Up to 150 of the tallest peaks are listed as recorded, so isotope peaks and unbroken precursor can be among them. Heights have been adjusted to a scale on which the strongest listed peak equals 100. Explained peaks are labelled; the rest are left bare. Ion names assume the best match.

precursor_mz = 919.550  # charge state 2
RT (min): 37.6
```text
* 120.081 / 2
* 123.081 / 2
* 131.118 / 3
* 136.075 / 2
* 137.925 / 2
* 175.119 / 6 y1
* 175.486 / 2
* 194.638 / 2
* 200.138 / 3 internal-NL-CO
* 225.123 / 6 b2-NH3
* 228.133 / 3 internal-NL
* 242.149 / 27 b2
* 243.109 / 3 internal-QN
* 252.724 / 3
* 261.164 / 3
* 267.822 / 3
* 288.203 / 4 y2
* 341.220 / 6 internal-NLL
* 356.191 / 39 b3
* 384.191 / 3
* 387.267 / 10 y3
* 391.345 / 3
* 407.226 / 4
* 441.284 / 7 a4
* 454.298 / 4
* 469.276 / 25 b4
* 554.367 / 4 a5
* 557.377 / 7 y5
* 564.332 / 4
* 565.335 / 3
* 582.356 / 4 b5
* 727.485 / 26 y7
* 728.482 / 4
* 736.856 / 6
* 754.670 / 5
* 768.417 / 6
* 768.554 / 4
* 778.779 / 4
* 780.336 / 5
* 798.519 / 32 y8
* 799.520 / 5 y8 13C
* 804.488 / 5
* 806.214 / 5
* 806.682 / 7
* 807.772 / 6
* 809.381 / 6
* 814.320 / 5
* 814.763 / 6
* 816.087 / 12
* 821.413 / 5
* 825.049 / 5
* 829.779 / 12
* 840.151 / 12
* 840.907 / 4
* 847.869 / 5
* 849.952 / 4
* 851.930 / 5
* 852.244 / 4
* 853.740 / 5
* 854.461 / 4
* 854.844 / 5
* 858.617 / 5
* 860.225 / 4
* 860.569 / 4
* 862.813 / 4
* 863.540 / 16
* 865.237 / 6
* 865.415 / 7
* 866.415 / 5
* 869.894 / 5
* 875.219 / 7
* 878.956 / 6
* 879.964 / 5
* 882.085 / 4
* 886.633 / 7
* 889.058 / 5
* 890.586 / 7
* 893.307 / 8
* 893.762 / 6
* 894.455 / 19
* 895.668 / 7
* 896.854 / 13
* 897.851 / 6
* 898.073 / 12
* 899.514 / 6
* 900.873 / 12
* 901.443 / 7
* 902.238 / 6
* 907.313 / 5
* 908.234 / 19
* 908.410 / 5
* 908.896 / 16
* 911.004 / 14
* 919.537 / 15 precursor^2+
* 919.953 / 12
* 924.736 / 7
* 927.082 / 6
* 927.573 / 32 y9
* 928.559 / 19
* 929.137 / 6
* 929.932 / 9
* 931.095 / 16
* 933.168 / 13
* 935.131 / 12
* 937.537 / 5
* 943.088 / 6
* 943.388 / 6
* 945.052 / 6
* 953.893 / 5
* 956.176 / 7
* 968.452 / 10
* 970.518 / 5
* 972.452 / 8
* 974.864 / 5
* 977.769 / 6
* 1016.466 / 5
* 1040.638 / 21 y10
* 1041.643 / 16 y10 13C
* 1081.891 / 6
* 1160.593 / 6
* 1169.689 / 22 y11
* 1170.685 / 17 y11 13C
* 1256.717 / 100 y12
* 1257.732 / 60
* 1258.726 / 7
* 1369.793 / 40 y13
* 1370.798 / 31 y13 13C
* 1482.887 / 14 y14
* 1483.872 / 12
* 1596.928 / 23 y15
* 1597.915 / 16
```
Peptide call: LQNLLSELEAGLGIVLR
Certainty: 0.90
Runners-up: n/a
PTMs: none | Calculated mass: 1837.0673 Da | Explained intensity: 42% | Backbone bonds with an ion: 13 of 16 | Protein's organism: Homo sapiens | Residues whose order the peaks leave open: L1-Q2, G11-L12, G13-I14

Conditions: Species of origin: Homo sapiens. Experimental condition: run type: fraction series; strain: HEK293; material: cells; fraction: 10. Protease for the digest: trypsin. Ion dissociation was performed by HCD.